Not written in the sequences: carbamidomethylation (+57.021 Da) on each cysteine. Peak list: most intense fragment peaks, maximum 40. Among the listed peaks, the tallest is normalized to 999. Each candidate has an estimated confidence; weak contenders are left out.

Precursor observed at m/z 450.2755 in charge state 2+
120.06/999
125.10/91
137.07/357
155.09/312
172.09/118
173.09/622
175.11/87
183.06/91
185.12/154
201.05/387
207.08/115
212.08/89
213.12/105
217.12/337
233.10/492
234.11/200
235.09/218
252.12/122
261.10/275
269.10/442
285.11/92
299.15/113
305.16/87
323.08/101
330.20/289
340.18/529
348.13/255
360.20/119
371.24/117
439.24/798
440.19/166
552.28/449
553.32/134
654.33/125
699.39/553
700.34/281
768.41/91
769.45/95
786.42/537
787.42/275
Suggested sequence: LSFIVANK(+8)
Estimated probability: 99%
Modifications: a heavy SILAC label on K8 | Monoisotopic mass: 898.5368 Da | Precursor error: -0.3 ppm | Matched intensity: 72% | Backbone bonds with an ion: 7 of 7 | Taxon: Saccharomyces cerevisiae | Precursor neutral mass: 898.536 Da | Order not shown by the fragments: none
Fragment matches:
120.06/999 [imm F]
125.10/91 [?]
137.07/357 [y1-H2O]
155.09/312 [y1]
172.09/118 [?]
173.09/622 [a2]
175.11/87 [?]
183.06/91 [b2-H2O]
185.12/154 [?]
201.05/387 [b2]
207.08/115 [?]
212.08/89 [?]
213.12/105 [?]
217.12/337 [?]
233.10/492 [?]
234.11/200 [?]
235.09/218 [?]
252.12/122 [y2-NH3]
261.10/275 [?]
269.10/442 [y2]
285.11/92 [?]
299.15/113 [?]
305.16/87 [?]
323.08/101 [y3-NH3]
330.20/289 [b3-H2O]
340.18/529 [y3]
348.13/255 [b3]
360.20/119 [?]
371.24/117 [?]
439.24/798 [y4]
440.19/166 [y4 isotope]
552.28/449 [y5]
553.32/134 [y5 isotope]
654.33/125 [?]
699.39/553 [y6]
700.34/281 [y6 isotope]
768.41/91 [y7-H2O]
769.45/95 [?]
786.42/537 [y7]
787.42/275 [y7 isotope]

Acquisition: Sample origin: Saccharomyces cerevisiae. The sample: material: chromatin fraction. Digested with trypsin. The instrument was Orbitrap Fusion, and the fragmentation method was HCD. MS2 resolution: low (0.5 m/z tolerance).